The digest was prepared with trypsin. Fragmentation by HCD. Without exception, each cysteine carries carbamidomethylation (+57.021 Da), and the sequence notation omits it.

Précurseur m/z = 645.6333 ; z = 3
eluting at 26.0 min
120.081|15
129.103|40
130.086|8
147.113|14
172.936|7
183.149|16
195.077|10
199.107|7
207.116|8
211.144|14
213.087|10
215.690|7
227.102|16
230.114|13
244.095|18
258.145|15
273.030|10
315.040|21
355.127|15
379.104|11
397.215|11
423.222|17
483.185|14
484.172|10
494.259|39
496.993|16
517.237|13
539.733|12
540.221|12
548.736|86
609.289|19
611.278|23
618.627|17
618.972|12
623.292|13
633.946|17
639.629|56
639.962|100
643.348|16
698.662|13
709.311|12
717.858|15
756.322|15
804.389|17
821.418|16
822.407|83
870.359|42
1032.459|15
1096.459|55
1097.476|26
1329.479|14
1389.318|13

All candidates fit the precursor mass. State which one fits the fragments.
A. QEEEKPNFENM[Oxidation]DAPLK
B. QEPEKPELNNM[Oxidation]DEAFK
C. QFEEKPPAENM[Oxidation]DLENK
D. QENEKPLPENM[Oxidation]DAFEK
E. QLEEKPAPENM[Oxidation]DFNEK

It is D, QENEKPLPENM[Oxidation]DAFEK.

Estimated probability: 0.99
Ion assignments:
639.962 → p-NH3+++
548.736 → y9++
822.407 → b7-NH3
639.629 → p-H2O+++
1096.459 → y9
870.359 → y7
129.103 → y1-H2O
494.259 → y4
611.278 → b5-H2O
609.289 → y5
423.222 → y3
227.102 → internal-PE
821.418 → b7-H2O
183.149 → internal-PL-CO
756.322 → y6
717.858 → y12++
1032.459 → y9-CH4SO
355.127 → b3-NH3
120.081 → immonium F
258.145 → y2-H2O
147.113 → y1
483.185 → b4-H2O
211.144 → internal-PL
230.114 → a2
709.311 → b6-NH3
540.221 → y9-NH3++
539.733 → y9-H2O++
484.172 → b4-NH3
130.086 → y1-NH3
199.107 → internal-PE-CO